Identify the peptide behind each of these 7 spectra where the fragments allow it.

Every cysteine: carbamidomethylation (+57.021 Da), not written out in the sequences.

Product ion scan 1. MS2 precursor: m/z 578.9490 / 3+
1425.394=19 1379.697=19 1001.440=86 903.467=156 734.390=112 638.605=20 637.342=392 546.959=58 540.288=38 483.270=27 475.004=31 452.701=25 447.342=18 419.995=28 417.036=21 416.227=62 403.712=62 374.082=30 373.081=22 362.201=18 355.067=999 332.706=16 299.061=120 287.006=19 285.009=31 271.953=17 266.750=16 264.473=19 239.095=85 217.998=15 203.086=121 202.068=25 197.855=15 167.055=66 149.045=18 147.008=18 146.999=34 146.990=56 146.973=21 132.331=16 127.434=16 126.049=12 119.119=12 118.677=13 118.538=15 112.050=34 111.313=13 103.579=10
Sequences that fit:
- SES(ph)PLRGPPPPGPPGGR [45%]
- S(ph)ESPLRGPPPPGPPGGR [40%]
Positional isomers that this scan does not fully resolve.
Peak annotations for the leading candidate:
1425.394=19[unknown] 1379.697=19[unknown] 1001.440=86[b9] 903.467=156[b9-H3PO4] 734.390=112[y8] 638.605=20[unknown] 637.342=392[y7] 546.959=58[unknown] 540.288=38[y6] 483.270=27[y5] 475.004=31[unknown] 452.701=25[b8++] 447.342=18[unknown] 419.995=28[unknown] 417.036=21[unknown] 416.227=62[y9++] 403.712=62[b8-H3PO4++] 374.082=30[unknown] 373.081=22[unknown] 362.201=18[unknown] 355.067=999[unknown] 332.706=16[unknown] 299.061=120[unknown] 287.006=19[unknown] 285.009=31[unknown] 271.953=17[unknown] 266.750=16[unknown] 264.473=19[unknown] 239.095=85[unknown] 217.998=15[unknown] 203.086=121[unknown] 202.068=25[unknown] 197.855=15[unknown] 167.055=66[unknown] 149.045=18[unknown] 147.008=18[unknown] 146.999=34[unknown] 146.990=56[unknown] 146.973=21[unknown] 132.331=16[unknown] 127.434=16[unknown] 126.049=12[unknown] 119.119=12[unknown] 118.677=13[unknown] 118.538=15[unknown] 112.050=34[unknown] 111.313=13[unknown] 103.579=10[unknown]

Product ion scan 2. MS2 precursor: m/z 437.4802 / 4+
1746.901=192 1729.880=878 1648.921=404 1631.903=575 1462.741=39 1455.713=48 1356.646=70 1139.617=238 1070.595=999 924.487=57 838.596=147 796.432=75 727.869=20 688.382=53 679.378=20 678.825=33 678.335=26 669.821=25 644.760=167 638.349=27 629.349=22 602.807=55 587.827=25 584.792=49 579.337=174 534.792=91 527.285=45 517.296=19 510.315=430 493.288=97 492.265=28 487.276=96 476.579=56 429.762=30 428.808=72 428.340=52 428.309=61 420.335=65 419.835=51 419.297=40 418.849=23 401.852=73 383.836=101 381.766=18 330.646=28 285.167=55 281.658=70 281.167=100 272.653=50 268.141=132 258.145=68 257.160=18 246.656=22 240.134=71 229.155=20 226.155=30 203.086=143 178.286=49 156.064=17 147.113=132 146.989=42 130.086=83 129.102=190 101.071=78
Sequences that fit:
- QRPKS(ph)PDRVQTVQK [99%]
Peak annotations:
1746.901=192[precursor] 1729.880=878[unknown] 1648.921=404[unknown] 1631.903=575[unknown] 1462.741=39[y12] 1455.713=48[b12-NH3] 1356.646=70[b11-NH3] 1139.617=238[y10-H3PO4] 1070.595=999[y9] 924.487=57[unknown] 838.596=147[unknown] 796.432=75[unknown] 727.869=20[b12-H2O++] 688.382=53[unknown] 679.378=20[unknown] 678.825=33[b11-NH3++] 678.335=26[b11-H2O++] 669.821=25[unknown] 644.760=167[unknown] 638.349=27[b11-H3PO4++] 629.349=22[unknown] 602.807=55[unknown] 587.827=25[b10-H3PO4++] 584.792=49[unknown] 579.337=174[b5-H3PO4] 534.792=91[unknown] 527.285=45[y9-NH3++] 517.296=19[unknown] 510.315=430[b4] 493.288=97[b4-NH3] 492.265=28[unknown] 487.276=96[y8++] 476.579=56[unknown] 429.762=30[y7++] 428.808=72[unknown] 428.340=52[unknown] 428.309=61[unknown] 420.335=65[unknown] 419.835=51[unknown] 419.297=40[unknown] 418.849=23[unknown] 401.852=73[unknown] 383.836=101[unknown] 381.766=18[unknown] 330.646=28[b5-NH3++] 285.167=55[b2] 281.658=70[unknown] 281.167=100[unknown] 272.653=50[unknown] 268.141=132[b2-NH3] 258.145=68[y2-NH3] 257.160=18[y2-H2O] 246.656=22[b4-H2O++] 240.134=71[unknown] 229.155=20[unknown] 226.155=30[int PK] 203.086=143[unknown] 178.286=49[unknown] 156.064=17[unknown] 147.113=132[y1] 146.989=42[unknown] 130.086=83[y1-NH3] 129.102=190[y1-H2O] 101.071=78[a1]

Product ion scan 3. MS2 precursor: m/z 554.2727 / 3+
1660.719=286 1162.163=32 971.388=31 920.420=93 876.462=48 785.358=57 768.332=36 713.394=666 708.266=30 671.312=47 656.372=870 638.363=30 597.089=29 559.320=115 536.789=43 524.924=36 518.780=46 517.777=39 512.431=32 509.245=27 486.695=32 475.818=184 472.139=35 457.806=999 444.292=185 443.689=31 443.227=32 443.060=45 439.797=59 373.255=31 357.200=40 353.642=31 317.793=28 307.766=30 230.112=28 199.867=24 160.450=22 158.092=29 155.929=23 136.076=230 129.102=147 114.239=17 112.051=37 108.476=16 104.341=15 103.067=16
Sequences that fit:
- AKDQNNNYGPDAVVR [99%]
Peak annotations:
1660.719=286[unknown] 1162.163=32[unknown] 971.388=31[unknown] 920.420=93[unknown] 876.462=48[y8] 785.358=57[b7] 768.332=36[b7-NH3] 713.394=666[y7] 708.266=30[unknown] 671.312=47[b6] 656.372=870[y6] 638.363=30[y6-H2O] 597.089=29[unknown] 559.320=115[y5] 536.789=43[unknown] 524.924=36[unknown] 518.780=46[unknown] 517.777=39[unknown] 512.431=32[unknown] 509.245=27[unknown] 486.695=32[unknown] 475.818=184[unknown] 472.139=35[unknown] 457.806=999[unknown] 444.292=185[y4] 443.689=31[unknown] 443.227=32[b4] 443.060=45[unknown] 439.797=59[unknown] 373.255=31[y3] 357.200=40[y7++] 353.642=31[unknown] 317.793=28[unknown] 307.766=30[unknown] 230.112=28[unknown] 199.867=24[unknown] 160.450=22[unknown] 158.092=29[y1-NH3] 155.929=23[unknown] 136.076=230[imm Y] 129.102=147[unknown] 114.239=17[unknown] 112.051=37[unknown] 108.476=16[unknown] 104.341=15[unknown] 103.067=16[unknown]

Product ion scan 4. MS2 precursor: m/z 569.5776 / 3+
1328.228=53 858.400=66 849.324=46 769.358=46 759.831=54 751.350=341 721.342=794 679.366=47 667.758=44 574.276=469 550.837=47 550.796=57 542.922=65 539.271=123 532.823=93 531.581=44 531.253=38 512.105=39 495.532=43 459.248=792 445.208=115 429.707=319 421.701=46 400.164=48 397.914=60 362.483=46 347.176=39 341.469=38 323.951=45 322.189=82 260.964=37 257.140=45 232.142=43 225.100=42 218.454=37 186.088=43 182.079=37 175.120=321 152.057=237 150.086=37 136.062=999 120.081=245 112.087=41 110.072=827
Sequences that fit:
- GQQRS(ph)PDHFDHFR [99%]
Peak annotations:
1328.228=53[unknown] 858.400=66[y6] 849.324=46[b7] 769.358=46[unknown] 759.831=54[unknown] 751.350=341[b7-H3PO4] 721.342=794[y5] 679.366=47[unknown] 667.758=44[unknown] 574.276=469[y4] 550.837=47[unknown] 550.796=57[unknown] 542.922=65[unknown] 539.271=123[b5-H3PO4] 532.823=93[unknown] 531.581=44[unknown] 531.253=38[unknown] 512.105=39[unknown] 495.532=43[unknown] 459.248=792[y3] 445.208=115[unknown] 429.707=319[y6++] 421.701=46[unknown] 400.164=48[int DHF] 397.914=60[unknown] 362.483=46[unknown] 347.176=39[unknown] 341.469=38[unknown] 323.951=45[unknown] 322.189=82[y2] 260.964=37[unknown] 257.140=45[unknown] 232.142=43[unknown] 225.100=42[unknown] 218.454=37[unknown] 186.088=43[b2] 182.079=37[unknown] 175.120=321[y1] 152.057=237[unknown] 150.086=37[unknown] 136.062=999[unknown] 120.081=245[imm F] 112.087=41[imm R-NH3] 110.072=827[imm H]

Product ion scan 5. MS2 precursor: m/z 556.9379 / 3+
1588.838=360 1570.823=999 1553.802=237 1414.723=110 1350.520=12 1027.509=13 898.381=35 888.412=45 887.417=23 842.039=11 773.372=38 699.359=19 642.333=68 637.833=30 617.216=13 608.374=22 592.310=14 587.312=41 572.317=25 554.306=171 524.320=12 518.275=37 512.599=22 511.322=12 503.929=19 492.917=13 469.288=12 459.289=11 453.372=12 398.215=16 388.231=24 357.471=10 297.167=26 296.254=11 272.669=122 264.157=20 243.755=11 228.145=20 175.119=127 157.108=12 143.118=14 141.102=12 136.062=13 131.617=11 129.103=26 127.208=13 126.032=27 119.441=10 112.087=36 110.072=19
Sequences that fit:
- RAS(ph)TVGINMDRVNR [95%]
Peak annotations:
1588.838=360[unknown] 1570.823=999[unknown] 1553.802=237[unknown] 1414.723=110[y13-H3PO4] 1350.520=12[unknown] 1027.509=13[b10-H3PO4] 898.381=35[unknown] 888.412=45[unknown] 887.417=23[y7-NH3] 842.039=11[unknown] 773.372=38[y6-NH3] 699.359=19[unknown] 642.333=68[y5-NH3] 637.833=30[y11++] 617.216=13[unknown] 608.374=22[unknown] 592.310=14[b11-H3PO4++] 587.312=41[y10++] 572.317=25[unknown] 554.306=171[b6-H3PO4] 524.320=12[unknown] 518.275=37[unknown] 512.599=22[unknown] 511.322=12[unknown] 503.929=19[unknown] 492.917=13[unknown] 469.288=12[unknown] 459.289=11[unknown] 453.372=12[unknown] 398.215=16[b4-H3PO4] 388.231=24[y3] 357.471=10[unknown] 297.167=26[b3-H3PO4] 296.254=11[unknown] 272.669=122[y4++] 264.157=20[y4-NH3++] 243.755=11[unknown] 228.145=20[b2] 175.119=127[y1] 157.108=12[y1-H2O] 143.118=14[unknown] 141.102=12[unknown] 136.062=13[unknown] 131.617=11[unknown] 129.103=26[unknown] 127.208=13[unknown] 126.032=27[unknown] 119.441=10[unknown] 112.087=36[imm R-NH3] 110.072=19[unknown]

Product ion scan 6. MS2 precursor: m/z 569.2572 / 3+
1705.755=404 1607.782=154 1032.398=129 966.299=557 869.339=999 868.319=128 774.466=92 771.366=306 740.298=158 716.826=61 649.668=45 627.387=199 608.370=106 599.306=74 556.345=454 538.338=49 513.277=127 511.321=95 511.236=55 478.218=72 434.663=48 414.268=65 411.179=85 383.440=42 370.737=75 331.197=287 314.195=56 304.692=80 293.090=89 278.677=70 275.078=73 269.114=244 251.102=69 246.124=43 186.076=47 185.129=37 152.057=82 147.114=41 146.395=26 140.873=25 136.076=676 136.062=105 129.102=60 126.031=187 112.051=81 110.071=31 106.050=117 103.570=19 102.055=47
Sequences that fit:
- SWHGS(ph)SEDIAPKPSK [65%]
- SWHGSS(ph)EDIAPKPSK [35%]
Positional isomers that this scan does not fully resolve.
Peak annotations for the leading candidate:
1705.755=404[precursor] 1607.782=154[unknown] 1032.398=129[unknown] 966.299=557[b8] 869.339=999[unknown] 868.319=128[b8-H3PO4] 774.466=92[unknown] 771.366=306[unknown] 740.298=158[unknown] 716.826=61[y13++] 649.668=45[unknown] 627.387=199[y6] 608.370=106[unknown] 599.306=74[y12-H3PO4++] 556.345=454[y5] 538.338=49[y5-H2O] 513.277=127[unknown] 511.321=95[unknown] 511.236=55[unknown] 478.218=72[y13+++] 434.663=48[b8-H3PO4++] 414.268=65[unknown] 411.179=85[b3] 383.440=42[unknown] 370.737=75[y7++] 331.197=287[y3] 314.195=56[y6++] 304.692=80[unknown] 293.090=89[unknown] 278.677=70[y5++] 275.078=73[unknown] 269.114=244[b5-H3PO4++] 251.102=69[unknown] 246.124=43[a2] 186.076=47[unknown] 185.129=37[unknown] 152.057=82[unknown] 147.114=41[y1] 146.395=26[unknown] 140.873=25[unknown] 136.076=676[unknown] 136.062=105[unknown] 129.102=60[y1-H2O] 126.031=187[unknown] 112.051=81[unknown] 110.071=31[imm H] 106.050=117[unknown] 103.570=19[unknown] 102.055=47[imm E]

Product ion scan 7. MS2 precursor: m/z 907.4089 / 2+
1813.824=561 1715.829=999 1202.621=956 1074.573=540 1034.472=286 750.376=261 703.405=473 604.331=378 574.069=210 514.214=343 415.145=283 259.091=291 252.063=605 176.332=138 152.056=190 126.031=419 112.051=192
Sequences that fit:
- TDS(ph)EVQEEIVTNEIK [65%]
- T(ph)DSEVQEEIVTNEIK [25%]
Positional isomers that this scan does not fully resolve.
Peak annotations for the leading candidate:
1813.824=561[unknown] 1715.829=999[unknown] 1202.621=956[y10] 1074.573=540[y9] 1034.472=286[unknown] 750.376=261[y13-H3PO4++] 703.405=473[y6] 604.331=378[y5] 574.069=210[unknown] 514.214=343[b5-H3PO4] 415.145=283[b4-H3PO4] 259.091=291[int EE] 252.063=605[unknown] 176.332=138[unknown] 152.056=190[unknown] 126.031=419[unknown] 112.051=192[unknown]

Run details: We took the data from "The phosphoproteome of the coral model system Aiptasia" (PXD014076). Organism(s): Exaiptasia diaphana. Cleaved with trypsin. Peaks come from MaxQuant's processed lists, in which most multiply charged fragments are given as 1+.